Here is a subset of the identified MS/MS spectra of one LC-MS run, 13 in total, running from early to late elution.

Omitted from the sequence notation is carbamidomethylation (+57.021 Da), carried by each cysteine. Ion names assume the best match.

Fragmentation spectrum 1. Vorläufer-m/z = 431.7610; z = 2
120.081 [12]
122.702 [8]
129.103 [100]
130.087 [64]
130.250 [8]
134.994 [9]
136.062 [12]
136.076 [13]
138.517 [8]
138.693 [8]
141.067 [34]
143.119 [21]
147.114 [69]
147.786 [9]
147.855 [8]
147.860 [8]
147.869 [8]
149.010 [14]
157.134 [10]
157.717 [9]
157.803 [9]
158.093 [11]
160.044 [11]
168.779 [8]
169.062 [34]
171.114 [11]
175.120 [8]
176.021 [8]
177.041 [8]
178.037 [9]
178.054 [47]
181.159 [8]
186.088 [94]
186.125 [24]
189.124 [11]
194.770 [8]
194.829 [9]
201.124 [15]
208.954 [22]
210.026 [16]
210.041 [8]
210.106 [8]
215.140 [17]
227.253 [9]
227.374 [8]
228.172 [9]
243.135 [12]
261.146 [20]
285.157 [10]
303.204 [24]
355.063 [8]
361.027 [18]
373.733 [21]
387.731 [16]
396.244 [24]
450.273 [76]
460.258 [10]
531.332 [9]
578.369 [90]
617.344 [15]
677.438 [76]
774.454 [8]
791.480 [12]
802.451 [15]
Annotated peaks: 147.11 = y1, 303.20 = y3, 450.27 = y4, 578.37 = y5, 677.44 = y6, 791.48 = y7, 396.24 = y7++, 186.09 = b2, 285.16 = b3, 617.34 = b6, 129.10 = y1-H2O, 130.09 = y1-NH3, 228.17 = y2-H2O, 774.45 = y7-NH3, 387.73 = y7-NH3++, 169.06 = b2-NH3, 158.09 = a2, 120.08 = imm. F
Proposed sequence: ANVKFGVK, secure, 99%
Modified residues: none | Monoisotopic mass: 861.5072 Da | Organism: Kuenenia stuttgartiensis

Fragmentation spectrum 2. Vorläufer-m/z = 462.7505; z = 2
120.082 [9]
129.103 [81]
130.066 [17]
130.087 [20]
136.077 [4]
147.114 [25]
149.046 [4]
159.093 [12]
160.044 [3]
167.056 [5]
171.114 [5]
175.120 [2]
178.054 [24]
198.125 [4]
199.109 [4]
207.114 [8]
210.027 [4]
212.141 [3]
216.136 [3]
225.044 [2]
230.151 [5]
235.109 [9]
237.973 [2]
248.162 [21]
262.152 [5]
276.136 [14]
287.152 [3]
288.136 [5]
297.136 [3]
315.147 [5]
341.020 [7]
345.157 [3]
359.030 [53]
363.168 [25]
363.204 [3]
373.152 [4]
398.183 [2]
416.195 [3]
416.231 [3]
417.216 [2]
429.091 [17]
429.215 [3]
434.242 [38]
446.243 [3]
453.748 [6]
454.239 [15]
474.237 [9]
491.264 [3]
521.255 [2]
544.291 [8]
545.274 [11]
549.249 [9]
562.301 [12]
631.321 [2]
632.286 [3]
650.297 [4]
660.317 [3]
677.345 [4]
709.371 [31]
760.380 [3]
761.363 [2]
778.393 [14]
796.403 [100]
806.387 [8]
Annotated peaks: 147.11 = y1, 248.16 = y2, 434.24 = y3, 562.30 = y4, 709.37 = y5, 796.40 = y6, 216.14 = b2, 363.20 = b3, 491.26 = b4, 677.35 = b5, 778.39 = b6, 129.10 = y1-H2O, 130.09 = y1-NH3, 230.15 = y2-H2O, 416.23 = y3-H2O, 417.22 = y3-NH3, 544.29 = y4-H2O, 545.27 = y4-NH3, 198.13 = b2-H2O, 199.11 = b2-NH3, 474.24 = b4-NH3, 660.32 = b5-NH3, 760.38 = b6-H2O, 761.36 = b6-NH3, 453.75 = precursor-H2O++, 454.24 = precursor-NH3++, 207.11 = internal SF-CO, 235.11 = internal SF, 276.14 = internal FQ, 287.15 = internal QW-CO, 288.14 = internal WT, 315.15 = internal QW, 345.16 = internal SFQ-H2O, 363.17 = internal SFQ, 398.18 = internal QWT-H2O, 416.20 = internal QWT, 549.25 = internal SFQW, 120.08 = imm. F, 159.09 = imm. W
Proposed sequence: KSFQWTK, secure, 99%
Modified residues: none | Monoisotopic mass: 923.4865 Da | Organism: Kuenenia stuttgartiensis

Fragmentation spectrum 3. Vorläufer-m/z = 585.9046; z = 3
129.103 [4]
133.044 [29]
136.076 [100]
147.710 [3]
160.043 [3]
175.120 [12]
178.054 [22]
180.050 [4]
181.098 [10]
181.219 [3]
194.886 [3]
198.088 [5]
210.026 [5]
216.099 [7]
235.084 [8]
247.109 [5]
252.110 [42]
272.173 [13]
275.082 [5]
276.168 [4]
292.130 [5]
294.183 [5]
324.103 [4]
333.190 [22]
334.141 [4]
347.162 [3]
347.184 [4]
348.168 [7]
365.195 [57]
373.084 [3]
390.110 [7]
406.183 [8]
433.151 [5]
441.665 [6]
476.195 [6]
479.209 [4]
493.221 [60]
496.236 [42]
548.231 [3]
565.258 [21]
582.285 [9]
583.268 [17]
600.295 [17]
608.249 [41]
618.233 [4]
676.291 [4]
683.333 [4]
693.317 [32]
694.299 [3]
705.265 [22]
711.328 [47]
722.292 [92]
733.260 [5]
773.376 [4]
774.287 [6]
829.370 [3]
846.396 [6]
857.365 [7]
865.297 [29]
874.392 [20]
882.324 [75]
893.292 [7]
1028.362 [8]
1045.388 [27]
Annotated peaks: 175.12 = y1, 276.17 = y2, 333.19 = y3, 493.22 = y4, 608.25 = y5, 722.29 = y6, 882.32 = y7, 441.67 = y7++, 1045.39 = y8, 252.11 = b2, 365.20 = b3, 496.24 = b4, 583.27 = b5, 711.33 = b6, 874.39 = b7, 476.20 = y4-NH3, 705.27 = y6-NH3, 865.30 = y7-NH3, 433.15 = y7-NH3++, 1028.36 = y8-NH3, 235.08 = b2-NH3, 347.18 = b3-H2O, 348.17 = b3-NH3, 479.21 = b4-NH3, 565.26 = b5-H2O, 693.32 = b6-H2O, 694.30 = b6-NH3, 347.16 = b6-H2O++, 857.37 = b7-NH3, 683.33 = a6, 846.40 = a7, 198.09 = internal SQ-H2O, 216.10 = internal SQ, 275.08 = internal CN, 292.13 = internal QY, 324.10 = internal YC, 390.11 = internal CND, 133.04 = imm. C(cam), 136.08 = imm. Y
Proposed sequence: NHLMSQYCNDCGTR, secure, 99%
Modified residues: only the fixed ones | Monoisotopic mass: 1754.6923 Da | Organism: Kuenenia stuttgartiensis

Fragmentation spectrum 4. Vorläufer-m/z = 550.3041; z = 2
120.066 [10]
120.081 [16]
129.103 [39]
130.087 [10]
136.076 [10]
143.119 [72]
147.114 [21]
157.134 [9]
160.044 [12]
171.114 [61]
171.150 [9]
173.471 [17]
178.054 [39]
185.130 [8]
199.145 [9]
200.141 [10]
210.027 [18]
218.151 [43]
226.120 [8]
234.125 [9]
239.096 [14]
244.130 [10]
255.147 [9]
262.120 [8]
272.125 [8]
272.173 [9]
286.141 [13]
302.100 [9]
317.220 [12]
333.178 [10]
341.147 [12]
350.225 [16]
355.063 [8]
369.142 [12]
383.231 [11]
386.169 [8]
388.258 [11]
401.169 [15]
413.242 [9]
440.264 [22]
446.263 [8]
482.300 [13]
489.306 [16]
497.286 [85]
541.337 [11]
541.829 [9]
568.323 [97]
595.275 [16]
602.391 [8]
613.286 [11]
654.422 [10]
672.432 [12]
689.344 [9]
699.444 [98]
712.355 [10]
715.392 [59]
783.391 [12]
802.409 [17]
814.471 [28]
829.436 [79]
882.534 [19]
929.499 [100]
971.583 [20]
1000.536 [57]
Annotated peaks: 147.11 = y1, 218.15 = y2, 317.22 = y3, 388.26 = y4, 489.31 = y5, 602.39 = y6, 699.44 = y7, 350.23 = y7++, 814.47 = y8, 929.50 = y9, 1000.54 = y10, 171.11 = b2, 286.14 = b3, 401.17 = b4, 712.36 = b7, 783.39 = b8, 129.10 = y1-H2O, 130.09 = y1-NH3, 200.14 = y2-H2O, 143.12 = a2, 302.10 = internal ADD, 383.23 = internal PLTA, 482.30 = internal PLTAV
Proposed sequence: VADDPLTAVAK, secure, 99%
Modified residues: none | Monoisotopic mass: 1098.5921 Da | Organism: Kuenenia stuttgartiensis

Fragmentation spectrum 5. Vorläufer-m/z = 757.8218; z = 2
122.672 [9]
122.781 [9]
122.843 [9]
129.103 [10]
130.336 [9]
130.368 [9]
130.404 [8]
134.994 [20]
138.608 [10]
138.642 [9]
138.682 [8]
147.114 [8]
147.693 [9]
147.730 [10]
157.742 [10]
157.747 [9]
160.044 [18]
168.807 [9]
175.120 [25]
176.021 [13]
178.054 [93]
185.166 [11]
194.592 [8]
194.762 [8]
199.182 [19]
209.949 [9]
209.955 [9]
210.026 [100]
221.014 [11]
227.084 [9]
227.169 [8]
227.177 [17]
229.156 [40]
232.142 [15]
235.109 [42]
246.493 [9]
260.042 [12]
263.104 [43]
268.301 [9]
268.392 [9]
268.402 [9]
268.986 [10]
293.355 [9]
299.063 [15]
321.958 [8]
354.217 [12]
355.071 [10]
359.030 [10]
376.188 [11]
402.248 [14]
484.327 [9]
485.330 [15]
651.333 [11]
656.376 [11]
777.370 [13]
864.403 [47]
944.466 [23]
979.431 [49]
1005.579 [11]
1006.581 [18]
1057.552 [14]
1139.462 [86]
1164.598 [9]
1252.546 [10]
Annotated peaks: 175.12 = y1, 232.14 = y2, 402.25 = y4, 777.37 = y7, 864.40 = y8, 979.43 = y9, 1139.46 = y10, 1252.55 = y11, 263.10 = b2, 376.19 = b3, 235.11 = a2
Proposed sequence: DFICDSCNTGLGR, secure, 99%
Modified residues: only the fixed ones | Monoisotopic mass: 1513.6290 Da | Organism: Kuenenia stuttgartiensis

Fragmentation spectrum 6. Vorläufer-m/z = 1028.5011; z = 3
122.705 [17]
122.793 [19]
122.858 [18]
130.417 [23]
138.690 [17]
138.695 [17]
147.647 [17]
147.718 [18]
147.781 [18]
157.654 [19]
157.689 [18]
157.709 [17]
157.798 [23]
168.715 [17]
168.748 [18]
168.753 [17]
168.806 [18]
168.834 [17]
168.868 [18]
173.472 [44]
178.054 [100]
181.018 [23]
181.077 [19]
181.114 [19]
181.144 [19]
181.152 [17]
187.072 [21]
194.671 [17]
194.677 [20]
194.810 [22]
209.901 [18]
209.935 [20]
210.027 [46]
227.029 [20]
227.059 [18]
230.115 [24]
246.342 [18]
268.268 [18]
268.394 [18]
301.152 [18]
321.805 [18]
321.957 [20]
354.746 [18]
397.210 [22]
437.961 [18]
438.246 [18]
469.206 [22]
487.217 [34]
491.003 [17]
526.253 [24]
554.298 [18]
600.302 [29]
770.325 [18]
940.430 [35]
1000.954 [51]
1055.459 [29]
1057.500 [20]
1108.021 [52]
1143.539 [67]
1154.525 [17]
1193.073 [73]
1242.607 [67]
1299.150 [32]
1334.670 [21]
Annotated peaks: 397.21 = y3, 526.25 = y4, 770.33 = y6, 940.43 = y8, 1055.46 = y9, 1154.53 = y10, 1000.95 = y18++, 1057.50 = y19++, 1108.02 = y20++, 1143.54 = y21++, 1193.07 = y22++, 1242.61 = y23++, 1299.15 = y24++, 1334.67 = y25++, 187.07 = b2, 487.22 = b5, 600.30 = b6, 469.21 = b5-H2O, 301.15 = internal TQA
Proposed sequence: GETQAIVVATLGTTSDEQKVDGLEDEYSK, secure, 99%
Modified residues: none | Monoisotopic mass: 3082.4830 Da | Organism: Kuenenia stuttgartiensis

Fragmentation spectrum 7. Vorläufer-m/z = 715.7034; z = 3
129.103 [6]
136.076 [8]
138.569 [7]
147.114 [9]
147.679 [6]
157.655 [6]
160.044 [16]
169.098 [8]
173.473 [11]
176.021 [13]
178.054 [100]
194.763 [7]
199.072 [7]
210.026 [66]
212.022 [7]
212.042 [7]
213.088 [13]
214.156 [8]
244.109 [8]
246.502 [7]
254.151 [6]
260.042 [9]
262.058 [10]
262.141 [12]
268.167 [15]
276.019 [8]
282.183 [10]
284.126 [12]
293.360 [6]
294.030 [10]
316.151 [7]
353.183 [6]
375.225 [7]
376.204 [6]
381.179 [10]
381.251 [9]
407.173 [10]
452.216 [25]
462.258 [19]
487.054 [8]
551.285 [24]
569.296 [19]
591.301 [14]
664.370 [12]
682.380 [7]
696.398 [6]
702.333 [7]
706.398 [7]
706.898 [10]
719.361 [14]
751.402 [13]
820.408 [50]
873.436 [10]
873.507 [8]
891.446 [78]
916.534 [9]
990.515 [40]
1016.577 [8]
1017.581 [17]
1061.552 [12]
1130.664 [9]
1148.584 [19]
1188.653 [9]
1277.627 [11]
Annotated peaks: 147.11 = y1, 262.14 = y2, 375.23 = y3, 462.26 = y4, 591.30 = y5, 719.36 = y6, 820.41 = y7, 891.45 = y8, 990.52 = y9, 1061.55 = y10, 1148.58 = y11, 1277.63 = y12, 569.30 = b6, 682.38 = b7, 129.10 = y1-H2O, 702.33 = y6-NH3, 873.44 = y8-H2O, 213.09 = b2-H2O, 284.13 = b3-H2O, 381.18 = b4-H2O, 452.22 = b5-H2O, 551.29 = b6-H2O, 664.37 = b7-H2O, 751.40 = b8-H2O, 169.10 = internal AP, 268.17 = internal PAV, 316.15 = internal SVE, 381.25 = internal PAVL
Proposed sequence: ETAPAVLSVESAVATQESIDK, secure, 99%
Modified residues: none | Monoisotopic mass: 2144.0849 Da

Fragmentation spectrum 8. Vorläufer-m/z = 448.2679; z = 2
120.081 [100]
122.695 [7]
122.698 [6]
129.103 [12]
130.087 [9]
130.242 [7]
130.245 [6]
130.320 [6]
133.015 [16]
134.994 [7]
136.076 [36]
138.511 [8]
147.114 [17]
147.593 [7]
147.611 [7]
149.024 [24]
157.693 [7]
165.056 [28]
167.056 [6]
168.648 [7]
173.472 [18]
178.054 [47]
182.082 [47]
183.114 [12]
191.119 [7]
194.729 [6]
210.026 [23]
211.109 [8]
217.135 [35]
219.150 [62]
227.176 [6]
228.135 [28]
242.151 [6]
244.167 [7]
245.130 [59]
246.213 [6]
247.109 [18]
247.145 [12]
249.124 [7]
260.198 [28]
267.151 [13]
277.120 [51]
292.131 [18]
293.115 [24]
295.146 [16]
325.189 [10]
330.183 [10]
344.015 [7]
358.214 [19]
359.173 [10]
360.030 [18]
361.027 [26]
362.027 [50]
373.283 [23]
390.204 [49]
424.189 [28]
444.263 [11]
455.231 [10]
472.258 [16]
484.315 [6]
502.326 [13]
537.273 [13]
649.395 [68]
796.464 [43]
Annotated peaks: 147.11 = y1, 260.20 = y2, 373.28 = y3, 502.33 = y4, 649.40 = y5, 796.46 = y6, 247.15 = b2, 129.10 = y1-H2O, 130.09 = y1-NH3, 484.32 = y4-H2O, 219.15 = a2, 390.20 = internal FEL, 424.19 = internal FFE, 537.27 = internal FFEL, 120.08 = imm. F
Proposed sequence: VFFELLK, secure, 99%
Modified residues: none | Monoisotopic mass: 894.5215 Da | Organism: Kuenenia stuttgartiensis

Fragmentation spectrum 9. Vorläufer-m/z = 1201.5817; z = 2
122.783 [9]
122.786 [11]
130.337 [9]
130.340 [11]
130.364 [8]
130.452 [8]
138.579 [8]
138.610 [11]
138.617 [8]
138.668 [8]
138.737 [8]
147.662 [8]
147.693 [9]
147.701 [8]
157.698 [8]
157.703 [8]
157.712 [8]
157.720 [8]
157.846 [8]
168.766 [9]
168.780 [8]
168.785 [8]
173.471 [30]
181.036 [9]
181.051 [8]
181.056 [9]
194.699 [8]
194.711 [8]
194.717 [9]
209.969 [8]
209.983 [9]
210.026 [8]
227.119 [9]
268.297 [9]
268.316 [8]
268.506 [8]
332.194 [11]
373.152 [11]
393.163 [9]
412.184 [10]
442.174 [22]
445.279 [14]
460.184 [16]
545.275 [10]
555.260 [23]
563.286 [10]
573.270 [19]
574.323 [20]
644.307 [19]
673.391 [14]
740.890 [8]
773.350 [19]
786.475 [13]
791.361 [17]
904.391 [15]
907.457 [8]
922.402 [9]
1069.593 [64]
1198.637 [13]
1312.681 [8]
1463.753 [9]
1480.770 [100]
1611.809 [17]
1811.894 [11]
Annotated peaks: 332.19 = y3, 445.28 = y4, 574.32 = y5, 673.39 = y6, 786.48 = y7, 1069.59 = y10, 1198.64 = y11, 1312.68 = y12, 1480.77 = y14, 740.89 = y14++, 1611.81 = y15, 1811.89 = y17, 791.36 = b8, 922.40 = b9, 1463.75 = y14-NH3, 373.15 = b4-H2O, 460.18 = b5-H2O, 573.27 = b6-H2O, 644.31 = b7-H2O, 773.35 = b8-H2O, 904.39 = b9-H2O, 412.18 = internal PANE
Proposed sequence: EGFGSIAEMPANEPGEIVELNAK, secure, 99%
Modified residues: none | Monoisotopic mass: 2401.1471 Da

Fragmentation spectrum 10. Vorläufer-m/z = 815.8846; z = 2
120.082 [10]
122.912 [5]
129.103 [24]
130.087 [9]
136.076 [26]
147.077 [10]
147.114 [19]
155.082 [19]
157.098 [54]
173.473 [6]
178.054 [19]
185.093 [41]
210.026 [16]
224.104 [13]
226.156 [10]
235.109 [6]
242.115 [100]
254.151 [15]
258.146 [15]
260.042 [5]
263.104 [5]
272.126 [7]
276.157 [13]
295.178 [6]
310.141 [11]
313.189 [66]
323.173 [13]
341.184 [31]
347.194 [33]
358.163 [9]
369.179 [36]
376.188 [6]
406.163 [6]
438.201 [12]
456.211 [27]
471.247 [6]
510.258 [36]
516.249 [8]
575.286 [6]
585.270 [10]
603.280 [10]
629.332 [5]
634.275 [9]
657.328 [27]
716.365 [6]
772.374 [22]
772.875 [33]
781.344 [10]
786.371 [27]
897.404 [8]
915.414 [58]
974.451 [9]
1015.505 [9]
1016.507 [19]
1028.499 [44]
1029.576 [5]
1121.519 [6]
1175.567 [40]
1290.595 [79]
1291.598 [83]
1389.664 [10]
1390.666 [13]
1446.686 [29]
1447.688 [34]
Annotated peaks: 147.11 = y1, 276.16 = y2, 347.19 = y3, 510.26 = y4, 657.33 = y5, 786.37 = y6, 915.41 = y7, 1028.50 = y8, 1175.57 = y9, 1290.60 = y10, 1389.66 = y11, 1446.69 = y12, 772.37 = y13++, 185.09 = b2, 242.12 = b3, 341.18 = b4, 456.21 = b5, 603.28 = b6, 716.37 = b7, 974.45 = b9, 1121.52 = b10, 129.10 = y1-H2O, 130.09 = y1-NH3, 258.15 = y2-H2O, 897.40 = y7-H2O, 224.10 = b3-H2O, 323.17 = b4-H2O, 438.20 = b5-H2O, 585.27 = b6-H2O, 157.10 = a2, 313.19 = a4, 575.29 = a6, 155.08 = internal PG, 235.11 = internal YA, 254.15 = internal PGV, 263.10 = internal DF, 272.13 = internal GVD, 369.18 = internal PGVD, 376.19 = internal DFI, 406.16 = internal EEF, 516.25 = internal PGVDF, 629.33 = internal PGVDFI, 120.08 = imm. F, 136.08 = imm. Y, 772.88 = y13++ isotope, 1291.60 = y10 isotope, 1390.67 = y11 isotope, 1447.69 = y12 isotope
Proposed sequence: SPGVDFIEEFYAEK, secure, 99%
Modified residues: none | Monoisotopic mass: 1629.7563 Da | Organism: Kuenenia stuttgartiensis

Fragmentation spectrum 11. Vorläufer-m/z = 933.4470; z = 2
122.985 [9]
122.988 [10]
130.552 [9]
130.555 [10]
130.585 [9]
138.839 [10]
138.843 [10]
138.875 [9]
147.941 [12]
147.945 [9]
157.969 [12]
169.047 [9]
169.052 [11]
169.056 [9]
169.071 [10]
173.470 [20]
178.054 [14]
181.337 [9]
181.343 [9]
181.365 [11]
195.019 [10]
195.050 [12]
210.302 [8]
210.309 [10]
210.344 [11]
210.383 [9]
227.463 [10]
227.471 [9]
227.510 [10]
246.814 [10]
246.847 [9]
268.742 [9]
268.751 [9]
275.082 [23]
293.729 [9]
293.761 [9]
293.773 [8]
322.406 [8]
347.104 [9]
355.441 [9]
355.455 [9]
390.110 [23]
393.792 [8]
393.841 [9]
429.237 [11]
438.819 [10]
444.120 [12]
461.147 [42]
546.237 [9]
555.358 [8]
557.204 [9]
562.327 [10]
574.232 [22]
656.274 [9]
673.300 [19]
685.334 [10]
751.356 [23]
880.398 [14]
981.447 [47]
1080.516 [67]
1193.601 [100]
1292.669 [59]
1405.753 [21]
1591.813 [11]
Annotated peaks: 751.36 = y5, 880.40 = y6, 981.45 = y7, 1080.52 = y8, 1193.60 = y9, 1292.67 = y10, 1405.75 = y11, 1591.81 = y13, 275.08 = b2, 390.11 = b3, 461.15 = b4, 574.23 = b5, 673.30 = b6, 444.12 = b4-NH3, 557.20 = b5-NH3, 656.27 = b6-NH3, 546.24 = a5, 347.10 = internal CDA
Proposed sequence: NCDALVIVTEWNEFR, secure, 99%
Modified residues: only the fixed ones | Monoisotopic mass: 1864.8778 Da | Organism: Kuenenia stuttgartiensis

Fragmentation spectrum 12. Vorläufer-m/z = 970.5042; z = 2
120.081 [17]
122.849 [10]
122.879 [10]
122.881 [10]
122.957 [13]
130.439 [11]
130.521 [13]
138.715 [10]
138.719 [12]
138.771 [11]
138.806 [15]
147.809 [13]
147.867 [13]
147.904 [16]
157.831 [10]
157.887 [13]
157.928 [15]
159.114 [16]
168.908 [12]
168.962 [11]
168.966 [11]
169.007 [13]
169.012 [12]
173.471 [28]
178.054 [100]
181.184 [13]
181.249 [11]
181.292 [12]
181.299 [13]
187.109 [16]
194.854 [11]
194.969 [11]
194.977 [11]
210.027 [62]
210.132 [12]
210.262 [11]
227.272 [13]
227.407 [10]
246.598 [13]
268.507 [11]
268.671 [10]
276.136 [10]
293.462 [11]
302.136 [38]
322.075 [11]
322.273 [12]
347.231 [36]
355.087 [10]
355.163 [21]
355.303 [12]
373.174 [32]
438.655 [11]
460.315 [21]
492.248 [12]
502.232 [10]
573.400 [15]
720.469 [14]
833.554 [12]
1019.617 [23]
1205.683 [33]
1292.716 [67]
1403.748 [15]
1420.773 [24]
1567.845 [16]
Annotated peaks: 347.23 = y3, 460.32 = y4, 573.40 = y5, 720.47 = y6, 833.55 = y7, 1019.62 = y9, 1205.68 = y11, 1292.72 = y12, 1420.77 = y13, 1567.85 = y14, 187.11 = b2, 302.14 = b3, 373.17 = b4, 1403.75 = y13-NH3, 355.16 = b4-H2O, 502.23 = b5-H2O, 159.11 = a2, 120.08 = imm. F
Proposed sequence: SVDAFQSGEGELFLISLK, secure, 99%
Modified residues: none | Monoisotopic mass: 1938.9939 Da

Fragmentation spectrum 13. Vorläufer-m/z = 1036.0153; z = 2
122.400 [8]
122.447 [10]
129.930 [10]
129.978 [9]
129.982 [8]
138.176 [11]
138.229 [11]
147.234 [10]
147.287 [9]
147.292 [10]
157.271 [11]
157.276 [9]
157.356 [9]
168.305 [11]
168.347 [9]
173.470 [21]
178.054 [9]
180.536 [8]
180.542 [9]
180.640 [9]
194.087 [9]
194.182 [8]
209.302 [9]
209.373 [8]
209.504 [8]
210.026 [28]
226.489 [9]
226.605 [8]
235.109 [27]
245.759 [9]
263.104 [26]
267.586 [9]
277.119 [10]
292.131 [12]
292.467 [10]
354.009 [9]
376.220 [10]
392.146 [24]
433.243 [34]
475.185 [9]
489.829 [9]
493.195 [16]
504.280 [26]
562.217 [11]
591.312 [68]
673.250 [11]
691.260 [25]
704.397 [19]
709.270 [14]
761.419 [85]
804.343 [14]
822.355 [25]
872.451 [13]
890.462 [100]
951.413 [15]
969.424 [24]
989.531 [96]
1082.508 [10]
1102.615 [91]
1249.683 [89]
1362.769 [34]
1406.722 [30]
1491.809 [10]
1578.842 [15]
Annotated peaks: 376.22 = y4, 433.24 = y5, 504.28 = y6, 591.31 = y7, 704.40 = y8, 761.42 = y9, 890.46 = y10, 989.53 = y11, 1102.62 = y12, 1249.68 = y13, 1362.77 = y14, 1491.81 = y15, 1578.84 = y16, 263.10 = b2, 392.15 = b3, 493.20 = b4, 709.27 = b6, 822.36 = b7, 969.42 = b8, 1082.51 = b9, 872.45 = y10-H2O, 475.19 = b4-H2O, 562.22 = b5-H2O, 691.26 = b6-H2O, 804.34 = b7-H2O, 951.41 = b8-H2O, 235.11 = a2, 277.12 = internal FE
Proposed sequence: DFETSELFLVEGISAGGTAK, secure, 99%
Modified residues: none | Monoisotopic mass: 2070.0157 Da

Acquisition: Organism: Candidatus Kuenenia stuttgartensis. Experimental condition: run type: fraction series; strain: CSTR1; material: cell extract; extract: size exclusion fraction F4 (0.5 mL); fraction: F4. Peptides were produced with trypsin as the protease. Tandem mass spectra were obtained on Orbitrap Fusion by means of HCD fragmentation.